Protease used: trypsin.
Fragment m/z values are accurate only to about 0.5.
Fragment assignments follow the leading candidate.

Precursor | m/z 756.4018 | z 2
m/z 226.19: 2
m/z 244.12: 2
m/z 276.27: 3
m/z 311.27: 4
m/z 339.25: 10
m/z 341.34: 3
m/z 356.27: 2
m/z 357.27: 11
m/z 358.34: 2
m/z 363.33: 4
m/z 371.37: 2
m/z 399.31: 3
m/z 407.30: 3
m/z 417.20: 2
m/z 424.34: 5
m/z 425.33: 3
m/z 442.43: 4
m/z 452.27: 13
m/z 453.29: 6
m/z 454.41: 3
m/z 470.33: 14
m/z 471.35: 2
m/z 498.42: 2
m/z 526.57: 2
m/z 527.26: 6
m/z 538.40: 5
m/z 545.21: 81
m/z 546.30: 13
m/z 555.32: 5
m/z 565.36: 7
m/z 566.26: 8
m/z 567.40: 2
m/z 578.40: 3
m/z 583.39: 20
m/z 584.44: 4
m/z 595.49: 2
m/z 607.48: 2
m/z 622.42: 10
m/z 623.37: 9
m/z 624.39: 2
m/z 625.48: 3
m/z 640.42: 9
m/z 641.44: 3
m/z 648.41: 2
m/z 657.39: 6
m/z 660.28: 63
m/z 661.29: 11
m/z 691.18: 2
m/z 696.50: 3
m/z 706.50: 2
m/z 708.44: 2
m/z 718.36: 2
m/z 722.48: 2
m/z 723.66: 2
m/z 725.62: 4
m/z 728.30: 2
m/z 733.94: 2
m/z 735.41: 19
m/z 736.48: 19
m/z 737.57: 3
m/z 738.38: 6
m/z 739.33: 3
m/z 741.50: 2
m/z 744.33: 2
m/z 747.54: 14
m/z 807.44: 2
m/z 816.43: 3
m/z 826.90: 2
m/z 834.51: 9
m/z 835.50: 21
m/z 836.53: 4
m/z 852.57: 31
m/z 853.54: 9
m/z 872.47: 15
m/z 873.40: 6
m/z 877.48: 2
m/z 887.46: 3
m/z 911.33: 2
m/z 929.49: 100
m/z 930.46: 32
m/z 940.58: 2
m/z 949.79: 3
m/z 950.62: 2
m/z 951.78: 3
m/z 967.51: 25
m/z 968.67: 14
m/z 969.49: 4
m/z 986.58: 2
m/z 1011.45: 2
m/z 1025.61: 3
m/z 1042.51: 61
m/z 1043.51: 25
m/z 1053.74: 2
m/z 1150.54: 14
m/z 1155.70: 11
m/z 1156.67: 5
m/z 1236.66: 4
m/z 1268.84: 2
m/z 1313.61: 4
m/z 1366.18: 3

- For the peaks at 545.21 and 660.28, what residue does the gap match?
  The residue matching the gap of 115.07 is aspartate (D), residue mass 115.03.

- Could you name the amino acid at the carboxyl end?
  Residue: lysine (K).

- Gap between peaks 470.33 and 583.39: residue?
  The observed gap, 113.06, agrees with the residue mass of leucine or isoleucine (L/I), 113.08.

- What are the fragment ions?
  276.27 is y2 +EK | 545.21 is y5 +PGD | 660.28 is y6 +D | 872.47 is y8 +LV | 929.49 is y9 +G | 1042.51 is y10 +L | 1155.70 is y11 +I | 578.40 is y11^2+ | 244.12 is b2 +EN | 357.27 is b3 +L | 470.33 is b4 +I | 583.39 is b5 +L | 640.42 is b6 +G | 852.57 is b8 +LV | 967.51 is b9 +D | 1236.66 is b12 +PGD | 527.26 is y5-18 | 1025.61 is y10-17 | 226.19 is b2-18 | 339.25 is b3-18 | 452.27 is b4-18 | 565.36 is b5-18 | 566.26 is b5-17 | 622.42 is b6-18 | 735.41 is b7-18 | 736.48 is b7-17 | 834.51 is b8-18 | 835.50 is b8-17 | 442.43 is a4 | 555.32 is a5 | 747.54 is p-18^2+ | 358.34 is b3 M+1 | 471.35 is b4 M+1 | 546.30 is y5 M+1 | 567.40 is b5-17 M+1 | 584.44 is b5 M+1 | 641.44 is b6 M+1 | 661.29 is y6 M+1 | 737.57 is b7-17 M+1 | 836.53 is b8-17 M+1 | 853.54 is b8 M+1 | 873.40 is y8 M+1 | 930.46 is y9 M+1 | 968.67 is b9 M+1 | 1043.51 is y10 M+1 | 1156.67 is y11 M+1

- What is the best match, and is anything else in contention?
  ENLILGLVDPGDEK (confidence 99%)

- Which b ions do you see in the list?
  b2, b3, b4, b5, b6, b8, b9 and b12.

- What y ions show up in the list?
  y2, y5, y6, y8, y9, y10 and y11.

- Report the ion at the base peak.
  At m/z 929.49: y9, corresponding to the last 9 residues (GLVDPGDEK), charge 1+.

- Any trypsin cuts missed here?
  No missed sites.